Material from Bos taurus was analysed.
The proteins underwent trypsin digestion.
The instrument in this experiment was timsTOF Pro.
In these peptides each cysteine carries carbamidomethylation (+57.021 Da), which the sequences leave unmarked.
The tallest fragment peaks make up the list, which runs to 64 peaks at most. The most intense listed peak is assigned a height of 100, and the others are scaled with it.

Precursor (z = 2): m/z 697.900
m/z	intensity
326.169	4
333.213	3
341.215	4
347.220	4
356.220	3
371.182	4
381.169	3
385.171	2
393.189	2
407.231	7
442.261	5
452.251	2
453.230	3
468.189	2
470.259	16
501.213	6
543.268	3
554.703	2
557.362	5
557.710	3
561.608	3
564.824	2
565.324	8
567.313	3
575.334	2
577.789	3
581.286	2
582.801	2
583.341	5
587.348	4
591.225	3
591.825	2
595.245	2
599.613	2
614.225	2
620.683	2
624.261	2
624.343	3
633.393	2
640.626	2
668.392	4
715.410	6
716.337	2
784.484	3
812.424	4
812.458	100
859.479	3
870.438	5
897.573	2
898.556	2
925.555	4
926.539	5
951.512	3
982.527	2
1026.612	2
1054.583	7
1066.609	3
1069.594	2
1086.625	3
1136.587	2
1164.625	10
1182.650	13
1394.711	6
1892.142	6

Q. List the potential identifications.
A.
1. IVQEIPQLLDAR 99%

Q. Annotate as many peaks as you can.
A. 812.46: y7, 470.26: b4, 1182.65: y10, 1164.63: y10-H2O, 565.32: b5-H2O, 1054.58: y9, 715.41: y6, 583.34: b5, 442.26: a4, 587.35: y5, 341.22: b3, 567.31: int PQLLD, 453.23: b4-NH3, 591.83: y10^2, 452.25: b4-H2O

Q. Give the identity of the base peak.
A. Ion: y7. m/z: 812.458. Corresponds to the last 7 residues (PQLLDAR), charge 1+.

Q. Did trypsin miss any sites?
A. No missed cleavages.

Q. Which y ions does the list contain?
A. y5, y6, y7, y9 and y10.